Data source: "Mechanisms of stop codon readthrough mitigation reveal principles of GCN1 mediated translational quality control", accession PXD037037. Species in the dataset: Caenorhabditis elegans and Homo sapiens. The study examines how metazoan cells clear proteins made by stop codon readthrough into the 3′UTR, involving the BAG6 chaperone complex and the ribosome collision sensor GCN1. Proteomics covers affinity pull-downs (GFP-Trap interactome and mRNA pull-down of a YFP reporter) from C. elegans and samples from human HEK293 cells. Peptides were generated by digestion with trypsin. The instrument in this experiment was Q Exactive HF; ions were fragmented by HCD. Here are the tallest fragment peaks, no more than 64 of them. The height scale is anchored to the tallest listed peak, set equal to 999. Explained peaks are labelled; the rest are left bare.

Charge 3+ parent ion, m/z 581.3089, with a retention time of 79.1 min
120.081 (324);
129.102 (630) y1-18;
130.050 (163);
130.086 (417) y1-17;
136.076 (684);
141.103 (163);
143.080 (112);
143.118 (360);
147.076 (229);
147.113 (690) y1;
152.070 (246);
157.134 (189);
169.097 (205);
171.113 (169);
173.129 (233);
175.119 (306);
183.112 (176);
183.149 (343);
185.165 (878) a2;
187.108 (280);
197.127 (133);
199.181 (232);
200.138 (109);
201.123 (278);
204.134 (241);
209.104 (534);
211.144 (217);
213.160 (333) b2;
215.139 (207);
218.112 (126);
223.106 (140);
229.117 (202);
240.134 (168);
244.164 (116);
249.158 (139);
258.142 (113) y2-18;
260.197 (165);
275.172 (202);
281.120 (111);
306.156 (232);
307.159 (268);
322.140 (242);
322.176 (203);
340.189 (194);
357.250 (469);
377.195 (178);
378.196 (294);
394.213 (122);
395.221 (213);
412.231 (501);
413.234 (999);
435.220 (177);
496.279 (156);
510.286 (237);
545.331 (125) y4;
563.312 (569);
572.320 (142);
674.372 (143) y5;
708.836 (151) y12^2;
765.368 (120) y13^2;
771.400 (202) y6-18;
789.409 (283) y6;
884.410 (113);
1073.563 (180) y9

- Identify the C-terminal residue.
  Lysine, i.e. K.

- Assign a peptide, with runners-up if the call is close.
  IVIDNNGNIDELREK
Estimated probability: 99%

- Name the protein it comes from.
  Uncharacterized protein T05G5.5 (T05G5.5, P34558, Caenorhabditis elegans), residues 185 to 199 (shared; other genes: 1).

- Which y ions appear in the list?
  y1, y4, y5, y6, y9, y12 and y13.